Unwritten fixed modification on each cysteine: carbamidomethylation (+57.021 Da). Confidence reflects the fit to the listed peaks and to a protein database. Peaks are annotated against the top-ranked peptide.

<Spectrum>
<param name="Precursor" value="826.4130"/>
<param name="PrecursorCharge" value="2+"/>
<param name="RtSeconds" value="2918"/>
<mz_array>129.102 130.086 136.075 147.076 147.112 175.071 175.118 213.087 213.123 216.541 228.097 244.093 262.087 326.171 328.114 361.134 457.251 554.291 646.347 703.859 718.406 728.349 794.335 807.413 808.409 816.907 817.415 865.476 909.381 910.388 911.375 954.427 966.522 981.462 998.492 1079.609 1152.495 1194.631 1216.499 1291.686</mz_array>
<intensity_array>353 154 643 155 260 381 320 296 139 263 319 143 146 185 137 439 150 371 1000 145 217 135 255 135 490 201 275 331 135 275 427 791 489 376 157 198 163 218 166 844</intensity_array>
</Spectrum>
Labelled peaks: y1-H2O+ 129.102 | y1-NH3+ 130.086 | a2+ 147.076 | y1+ 147.112 | b2+ 175.071 | int DP 213.087 | b3-H2O+ 228.097 | int QD 244.093 | int PDL 326.171 | int DPD 328.114 | b4+ 361.134 | y11++ 646.347 | y12++ 703.859 | y6+ 718.406 | y7+ 865.476 | y8+ 966.522 | y9+ 1079.609 | y10+ 1194.631 | y11+ 1291.686
Best hit: SSADPDLTFSQDLKK (confidence 99%)
Monoisotopic mass: 1650.8101 Da
Matched intensity: 51%
Backbone bonds with an ion: 9 of 14
From protein: E3 ubiquitin-protein ligase TRIM31 (Trim31, Q8R0K2)
Protein positions: 340-354
Taxon: Mus musculus
Precursor neutral mass: 1650.811 Da

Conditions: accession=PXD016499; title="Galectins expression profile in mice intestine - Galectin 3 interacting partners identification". Sample from Mus musculus. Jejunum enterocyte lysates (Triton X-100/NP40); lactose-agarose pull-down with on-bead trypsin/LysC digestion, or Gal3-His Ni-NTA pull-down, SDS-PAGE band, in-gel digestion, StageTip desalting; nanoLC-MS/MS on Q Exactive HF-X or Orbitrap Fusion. Recorded for this sample: strain: C57BL/6; material: jejunum enterocytes. Digest: trypsin. Ion dissociation was performed by HCD.